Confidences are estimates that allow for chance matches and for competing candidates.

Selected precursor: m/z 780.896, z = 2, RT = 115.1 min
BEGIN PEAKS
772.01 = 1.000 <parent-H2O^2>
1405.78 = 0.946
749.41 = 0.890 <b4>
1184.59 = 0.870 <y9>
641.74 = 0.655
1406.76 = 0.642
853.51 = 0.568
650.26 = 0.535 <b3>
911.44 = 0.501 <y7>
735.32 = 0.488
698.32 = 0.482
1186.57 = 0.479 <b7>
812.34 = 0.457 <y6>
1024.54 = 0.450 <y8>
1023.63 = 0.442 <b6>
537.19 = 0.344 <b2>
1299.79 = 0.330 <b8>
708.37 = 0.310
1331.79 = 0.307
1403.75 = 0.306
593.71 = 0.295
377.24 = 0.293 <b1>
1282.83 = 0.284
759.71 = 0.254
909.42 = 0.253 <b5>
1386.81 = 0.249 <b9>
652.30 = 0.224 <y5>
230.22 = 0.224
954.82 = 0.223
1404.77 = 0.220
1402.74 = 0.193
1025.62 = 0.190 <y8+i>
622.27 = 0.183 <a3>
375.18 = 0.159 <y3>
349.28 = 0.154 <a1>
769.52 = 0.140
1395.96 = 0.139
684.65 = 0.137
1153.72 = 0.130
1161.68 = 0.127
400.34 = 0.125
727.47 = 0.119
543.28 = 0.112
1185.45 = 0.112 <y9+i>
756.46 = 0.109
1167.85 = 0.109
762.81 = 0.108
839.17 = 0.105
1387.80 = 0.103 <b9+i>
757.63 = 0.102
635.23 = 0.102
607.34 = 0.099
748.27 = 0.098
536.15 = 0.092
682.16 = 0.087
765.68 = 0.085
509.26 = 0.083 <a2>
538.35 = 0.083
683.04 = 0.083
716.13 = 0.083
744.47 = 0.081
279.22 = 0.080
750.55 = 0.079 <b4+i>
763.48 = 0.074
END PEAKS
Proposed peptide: (+229.16)-FC(+57.02)LVC(+57.02)NYISR
Confidence: 0.99
Explained intensity: 48%
Bond coverage: 9 of 9
Protein match: Replication factor C subunit 4 (PAPYR_287, A0ABQ8UX50)
Organism: Paratrimastix pyriformis
Observed mass: 1559.777 Da
Stretches of unproven order: none

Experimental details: The sample analysed here came from Paratrimastix pyriformis. Sample conditions: material: cells; tmt channels: differential centrifugation subcellular fractions (LOPIT). Digestion protease: trypsin. For these measurements the instrument was Orbitrap Fusion and fragmentation was done by CID. Fragment tolerance: 0.5 m/z.